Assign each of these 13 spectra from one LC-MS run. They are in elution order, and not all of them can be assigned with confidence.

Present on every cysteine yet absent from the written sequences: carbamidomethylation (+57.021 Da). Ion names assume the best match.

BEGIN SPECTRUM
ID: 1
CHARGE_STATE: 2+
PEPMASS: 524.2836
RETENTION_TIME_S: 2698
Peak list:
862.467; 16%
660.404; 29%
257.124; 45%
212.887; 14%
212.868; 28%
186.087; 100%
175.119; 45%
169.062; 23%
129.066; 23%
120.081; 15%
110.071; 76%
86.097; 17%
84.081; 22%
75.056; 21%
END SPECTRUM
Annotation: {"y1": 175.119, "y6": 660.404, "b2": 186.087, "b3": 257.124, "b2-NH3": 169.062, "immonium L/I": 86.097}
Interpretation: GQAMATSLIR
Probability: 90%
Monoisotopic mass: 1046.5543 Da | Share of listed intensity explained: 54% | Backbone bonds with an ion: 4 of 9 | Measured neutral mass: 1046.553 Da

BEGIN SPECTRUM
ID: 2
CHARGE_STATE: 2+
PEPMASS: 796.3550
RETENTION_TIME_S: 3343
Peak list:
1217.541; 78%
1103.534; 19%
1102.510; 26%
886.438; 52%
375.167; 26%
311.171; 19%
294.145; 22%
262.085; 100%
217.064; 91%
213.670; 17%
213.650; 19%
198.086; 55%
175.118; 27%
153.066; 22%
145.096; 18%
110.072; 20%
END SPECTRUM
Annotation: {"y1": 175.118, "y7": 886.438, "y9": 1102.510, "y10": 1217.541, "b2": 262.085, "b3": 375.167, "b2-CH4SO": 198.086, "b3-CH4SO": 311.171}
Interpretation: M(ox)NIDTDTQYAFTR
Probability: 90%
Monoisotopic mass: 1590.6984 Da | Share of listed intensity explained: 63% | Backbone bonds with an ion: 5 of 12 | Measured neutral mass: 1590.695 Da

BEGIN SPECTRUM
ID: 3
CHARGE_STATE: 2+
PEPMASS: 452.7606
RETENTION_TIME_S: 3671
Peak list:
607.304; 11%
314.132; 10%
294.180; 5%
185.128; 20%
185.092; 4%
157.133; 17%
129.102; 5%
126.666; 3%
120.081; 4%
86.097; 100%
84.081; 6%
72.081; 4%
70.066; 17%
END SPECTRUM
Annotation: {"y2": 294.180, "y5": 607.304, "b2": 185.128, "y1-H2O": 129.102, "a2": 157.133, "PS internal": 185.092, "PSE internal": 314.132, "immonium P": 70.066, "immonium K-NH3": 84.081, "immonium L/I": 86.097, "immonium F": 120.081}
Interpretation: LAIPSEFK
Probability: 90%
Monoisotopic mass: 903.5066 Da | Share of listed intensity explained: 96% | Backbone bonds with an ion: 3 of 7 | Measured neutral mass: 903.507 Da

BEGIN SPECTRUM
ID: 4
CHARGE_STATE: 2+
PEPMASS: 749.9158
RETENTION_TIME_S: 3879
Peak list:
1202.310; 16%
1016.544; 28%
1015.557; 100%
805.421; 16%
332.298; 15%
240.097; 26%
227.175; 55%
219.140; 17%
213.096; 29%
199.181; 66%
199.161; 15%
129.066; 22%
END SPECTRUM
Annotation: {"y8": 805.421, "y10": 1015.557, "b2": 227.175, "a2": 199.181}
Interpretation: ILEQPLSTLSGGQR
Probability: 60%
Measured neutral mass: 1497.817 Da

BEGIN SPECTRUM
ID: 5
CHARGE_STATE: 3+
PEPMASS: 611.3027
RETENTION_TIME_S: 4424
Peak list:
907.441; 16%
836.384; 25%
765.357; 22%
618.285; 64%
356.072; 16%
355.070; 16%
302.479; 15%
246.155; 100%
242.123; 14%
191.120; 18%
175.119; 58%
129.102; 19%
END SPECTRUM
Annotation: {"y1": 175.119, "y2": 246.155, "y6": 618.285, "y7": 765.357, "y8": 836.384, "y9": 907.441}
Interpretation: QAALQANDLAAFGEADAR
Probability: 90%
Monoisotopic mass: 1830.8860 Da | Share of listed intensity explained: 74% | Backbone bonds with an ion: 6 of 17 | Measured neutral mass: 1830.886 Da

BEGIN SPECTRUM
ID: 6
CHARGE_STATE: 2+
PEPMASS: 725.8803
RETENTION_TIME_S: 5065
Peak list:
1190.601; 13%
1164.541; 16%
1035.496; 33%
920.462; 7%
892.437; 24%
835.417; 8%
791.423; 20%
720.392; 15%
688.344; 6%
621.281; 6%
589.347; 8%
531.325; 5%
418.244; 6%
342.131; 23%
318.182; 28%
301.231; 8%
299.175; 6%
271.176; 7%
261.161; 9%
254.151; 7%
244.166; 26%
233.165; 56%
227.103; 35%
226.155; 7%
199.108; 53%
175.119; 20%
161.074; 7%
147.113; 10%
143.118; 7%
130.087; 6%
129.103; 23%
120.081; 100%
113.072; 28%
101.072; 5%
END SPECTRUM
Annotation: {"y1": 147.113, "y2": 244.166, "y7": 688.344, "y8": 835.417, "y9": 892.437, "y13": 1190.601, "b2": 261.161, "b3": 318.182, "y1-H2O": 129.103, "y1-NH3": 130.087, "y2-H2O": 226.155, "a2": 233.165, "LGAG internal": 299.175, "immonium F": 120.081}
Interpretation: FLGAGIGFGGGCLPK
Probability: 99%
Monoisotopic mass: 1449.7439 Da | Share of listed intensity explained: 51% | Backbone bonds with an ion: 7 of 14 | Measured neutral mass: 1449.746 Da
Probable second peptide in the scan: GMPEDEAMAMIVR, charge 2, m/z 725.33; its peaks: y1 175.119, y5 589.347, y6 720.392, y7 791.423, y9 1035.496, y10 1164.541

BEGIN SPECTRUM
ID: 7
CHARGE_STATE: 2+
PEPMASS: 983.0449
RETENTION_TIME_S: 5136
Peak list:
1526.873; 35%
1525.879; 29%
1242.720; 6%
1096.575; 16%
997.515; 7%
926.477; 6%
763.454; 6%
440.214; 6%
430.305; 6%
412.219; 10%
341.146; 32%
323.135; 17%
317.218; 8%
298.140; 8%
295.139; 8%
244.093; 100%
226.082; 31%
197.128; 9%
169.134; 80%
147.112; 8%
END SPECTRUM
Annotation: {"y1": 147.112, "y3": 317.218, "y4": 430.305, "y12": 1242.720, "y15": 1525.879, "b2": 244.093, "b3": 341.146, "b4": 440.214, "b2-H2O": 226.082, "b3-H2O": 323.135, "a4": 412.219, "PV-CO internal": 169.134, "PV internal": 197.128, "y15 isotope": 1526.873}
Interpretation: ENPVPSVTAGHIYAVIGLK
Probability: 90%
Monoisotopic mass: 1964.0731 Da | Share of listed intensity explained: 88% | Backbone bonds with an ion: 7 of 18 | Measured neutral mass: 1964.075 Da

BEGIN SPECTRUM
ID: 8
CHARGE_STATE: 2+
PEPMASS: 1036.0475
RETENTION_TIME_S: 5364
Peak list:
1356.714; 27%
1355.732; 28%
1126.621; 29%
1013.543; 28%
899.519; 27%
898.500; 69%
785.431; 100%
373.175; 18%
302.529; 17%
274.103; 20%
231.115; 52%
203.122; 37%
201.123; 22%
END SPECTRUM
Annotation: {"y8": 785.431, "y9": 898.500, "y10": 1013.543, "y11": 1126.621, "y13": 1355.732, "b2": 231.115, "a2": 203.122, "VT internal": 201.123, "TGD internal": 274.103, "VTGD internal": 373.175}
Interpretation: MVVTGDITQIDLPQGASGLR
Probability: 90%
Monoisotopic mass: 2070.0779 Da | Share of listed intensity explained: 85% | Backbone bonds with an ion: 6 of 19 | Measured neutral mass: 2070.080 Da

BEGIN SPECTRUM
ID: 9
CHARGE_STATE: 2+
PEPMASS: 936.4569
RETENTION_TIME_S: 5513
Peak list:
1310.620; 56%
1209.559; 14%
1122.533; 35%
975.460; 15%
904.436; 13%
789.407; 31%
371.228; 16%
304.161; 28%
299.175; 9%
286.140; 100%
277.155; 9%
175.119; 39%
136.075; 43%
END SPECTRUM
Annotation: {"y1": 175.119, "y2": 304.161, "y7": 789.407, "y8": 904.436, "y10": 1122.533, "y12": 1310.620, "b3": 286.140, "LY internal": 277.155, "immonium Y": 136.075}
Interpretation: IGDLYTSFADTAAIEER
Probability: 99%
Monoisotopic mass: 1870.8949 Da | Share of listed intensity explained: 87% | Backbone bonds with an ion: 7 of 16 | Measured neutral mass: 1870.899 Da

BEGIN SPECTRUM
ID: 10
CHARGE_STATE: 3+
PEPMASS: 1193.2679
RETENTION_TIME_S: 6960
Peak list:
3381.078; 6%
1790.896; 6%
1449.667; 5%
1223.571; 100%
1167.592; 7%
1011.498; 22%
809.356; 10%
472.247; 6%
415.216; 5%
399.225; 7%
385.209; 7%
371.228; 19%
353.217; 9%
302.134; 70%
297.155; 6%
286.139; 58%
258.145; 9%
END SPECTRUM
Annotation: {"b3": 302.134, "b4": 415.216, "b5": 472.247, "b9": 1011.498, "b11": 1223.571, "b13": 1449.667, "y3-H2O": 258.145, "DIG internal": 286.139, "VDIG internal": 385.209, "LVEG internal": 399.225}
Interpretation: SVDIGGYYRPDPELVEGVMRPSQTLNTVIDGIS
Probability: 60%
Measured neutral mass: 3576.782 Da

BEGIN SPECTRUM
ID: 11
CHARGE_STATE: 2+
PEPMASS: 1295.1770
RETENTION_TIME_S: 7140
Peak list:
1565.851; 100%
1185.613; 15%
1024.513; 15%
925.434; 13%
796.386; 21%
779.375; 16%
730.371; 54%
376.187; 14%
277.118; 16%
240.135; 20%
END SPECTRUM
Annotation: {"y6": 730.371, "y11": 1185.613, "y15": 1565.851, "b3": 376.187, "b6": 796.386, "b7": 925.434, "FE internal": 277.118}
Interpretation: DLFEKYEVPVLAGIVADTPEEVR
Probability: 90%
Monoisotopic mass: 2588.3374 Da | Share of listed intensity explained: 82% | Backbone bonds with an ion: 6 of 22 | Measured neutral mass: 2588.339 Da

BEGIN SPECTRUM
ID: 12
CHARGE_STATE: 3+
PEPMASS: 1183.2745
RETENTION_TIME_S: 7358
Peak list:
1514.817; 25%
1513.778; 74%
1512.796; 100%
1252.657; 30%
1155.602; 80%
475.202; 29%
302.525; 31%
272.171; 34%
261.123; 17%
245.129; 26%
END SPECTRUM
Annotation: {"y2": 272.171, "y11": 1155.602, "b12": 1252.657, "b14": 1512.796, "PF internal": 245.129, "PY internal": 261.123}
Interpretation: KGEAEVTIVDPLPYMTYQPFLPEVAASSIEPR
Probability: 60%
Measured neutral mass: 3546.802 Da

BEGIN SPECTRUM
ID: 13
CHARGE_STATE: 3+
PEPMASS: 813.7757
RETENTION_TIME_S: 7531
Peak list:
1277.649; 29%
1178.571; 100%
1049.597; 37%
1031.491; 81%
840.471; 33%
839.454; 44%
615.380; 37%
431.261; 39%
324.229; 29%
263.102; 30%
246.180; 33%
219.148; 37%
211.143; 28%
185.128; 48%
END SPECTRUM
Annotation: {"y2": 246.180, "y4": 431.261, "y6": 615.380, "y10": 1031.491, "y11": 1178.571, "y12": 1277.649, "b2": 185.128, "b9": 839.454, "b11": 1049.597, "PL internal": 211.143, "FD internal": 263.102, "PLI internal": 324.229}
Interpretation: LALELGGNAPLIVFDDADLANAVK
Probability: 90%
Monoisotopic mass: 2438.3057 Da | Share of listed intensity explained: 88% | Backbone bonds with an ion: 9 of 23 | Measured neutral mass: 2438.305 Da

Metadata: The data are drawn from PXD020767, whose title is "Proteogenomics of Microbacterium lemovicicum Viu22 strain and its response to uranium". In terms of species, the sample is from Microbacterium sp. LEw-1055. Recorded for this sample: strain: Viu22. Enzyme: trypsin. Tandem mass spectra were obtained on Q Exactive HF.